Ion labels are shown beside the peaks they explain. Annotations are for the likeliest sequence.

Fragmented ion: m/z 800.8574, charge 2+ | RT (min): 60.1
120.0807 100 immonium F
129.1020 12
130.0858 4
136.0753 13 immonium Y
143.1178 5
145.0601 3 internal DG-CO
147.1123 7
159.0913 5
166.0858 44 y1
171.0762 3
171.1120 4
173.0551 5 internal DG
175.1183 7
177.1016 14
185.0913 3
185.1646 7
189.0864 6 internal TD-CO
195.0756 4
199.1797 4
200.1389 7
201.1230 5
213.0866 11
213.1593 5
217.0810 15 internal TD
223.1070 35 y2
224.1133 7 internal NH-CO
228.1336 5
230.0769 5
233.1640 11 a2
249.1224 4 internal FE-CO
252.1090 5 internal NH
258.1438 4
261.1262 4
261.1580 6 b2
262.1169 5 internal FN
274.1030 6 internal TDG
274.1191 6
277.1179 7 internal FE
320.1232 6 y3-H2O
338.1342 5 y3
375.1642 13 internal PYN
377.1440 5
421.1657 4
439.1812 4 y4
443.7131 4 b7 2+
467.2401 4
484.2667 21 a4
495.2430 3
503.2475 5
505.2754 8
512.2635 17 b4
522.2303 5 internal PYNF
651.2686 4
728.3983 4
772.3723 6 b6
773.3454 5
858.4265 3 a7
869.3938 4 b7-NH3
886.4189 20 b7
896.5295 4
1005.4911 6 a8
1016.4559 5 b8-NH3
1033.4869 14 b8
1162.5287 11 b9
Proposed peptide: LFNHPYNFETDGF (confidence 99%)
Chemical formula: C76H97N17O22
Theoretical neutral mass: 1599.6994 Da
Backbone bonds with an ion: 9 of 12
From protein: carbonic anhydrase (PHATRDRAFT_44526, B7FUE7)
Protein's organism: Phaeodactylum tricornutum
Measured neutral mass: 1599.700 Da

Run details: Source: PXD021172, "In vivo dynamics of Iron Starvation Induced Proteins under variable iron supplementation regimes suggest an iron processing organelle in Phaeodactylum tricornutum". Organism of origin: Phaeodactylum tricornutum. Recorded for this sample: material: cells. The protease used was trypsin. Spectra from Q Exactive Plus.